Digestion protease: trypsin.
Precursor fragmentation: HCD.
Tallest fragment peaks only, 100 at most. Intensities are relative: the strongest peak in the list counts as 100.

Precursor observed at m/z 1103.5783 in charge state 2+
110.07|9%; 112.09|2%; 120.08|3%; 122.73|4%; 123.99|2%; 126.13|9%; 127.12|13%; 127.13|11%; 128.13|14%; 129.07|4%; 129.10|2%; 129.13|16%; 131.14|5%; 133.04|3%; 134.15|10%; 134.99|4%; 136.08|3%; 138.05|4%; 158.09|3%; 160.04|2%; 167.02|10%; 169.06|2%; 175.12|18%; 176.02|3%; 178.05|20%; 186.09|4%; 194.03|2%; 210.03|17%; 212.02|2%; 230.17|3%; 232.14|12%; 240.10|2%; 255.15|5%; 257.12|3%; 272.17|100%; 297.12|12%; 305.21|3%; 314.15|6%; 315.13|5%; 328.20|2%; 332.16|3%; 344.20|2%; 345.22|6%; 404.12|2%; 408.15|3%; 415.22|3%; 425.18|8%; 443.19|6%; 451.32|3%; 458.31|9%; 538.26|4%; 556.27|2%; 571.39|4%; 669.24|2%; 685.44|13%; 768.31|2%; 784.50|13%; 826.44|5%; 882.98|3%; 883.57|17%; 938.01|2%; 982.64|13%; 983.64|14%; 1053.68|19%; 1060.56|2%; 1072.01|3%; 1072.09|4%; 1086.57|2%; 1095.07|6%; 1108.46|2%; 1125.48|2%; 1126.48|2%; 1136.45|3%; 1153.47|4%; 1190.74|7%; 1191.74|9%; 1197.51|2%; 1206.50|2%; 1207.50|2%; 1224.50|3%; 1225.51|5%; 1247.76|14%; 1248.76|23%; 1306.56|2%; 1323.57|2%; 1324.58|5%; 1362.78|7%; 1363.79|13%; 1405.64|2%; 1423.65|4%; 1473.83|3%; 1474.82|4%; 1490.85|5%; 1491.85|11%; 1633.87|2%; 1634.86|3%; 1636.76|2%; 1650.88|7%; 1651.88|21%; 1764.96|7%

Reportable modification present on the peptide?
Yes, this peptide has carbamidomethylation on C6.

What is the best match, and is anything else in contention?
- EGQQLC[Carbamidomethyl]QDGHAVVVNILIGR (confident, 99%)

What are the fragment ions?
175.12 = y1; 232.14 = y2; 345.22 = y3; 458.31 = y4; 571.39 = y5; 685.44 = y6; 784.50 = y7; 883.57 = y8; 982.64 = y9; 1053.68 = y10; 1190.74 = y11; 1247.76 = y12; 1362.78 = y13; 1490.85 = y14; 1650.88 = y15; 315.13 = b3; 443.19 = b4; 556.27 = b5; 1153.47 = b10; 1224.50 = b11; 1323.57 = b12; 158.09 = y1-NH3; 328.20 = y3-NH3; 169.06 = b2-H2O; 297.12 = b3-H2O; 425.18 = b4-H2O; 538.26 = b5-H2O; 1206.50 = b11-H2O; 1306.56 = b12-NH3; 1125.48 = a10; 314.15 = internal GQQ; 404.12 = internal C[Carbamidomethyl]QD; 110.07 = immonium H; 112.09 = immonium R-NH3; 133.04 = immonium C(cam); 983.64 = y9 isotope; 1126.48 = a10 isotope; 1191.74 = y11 isotope; 1207.50 = b11-H2O isotope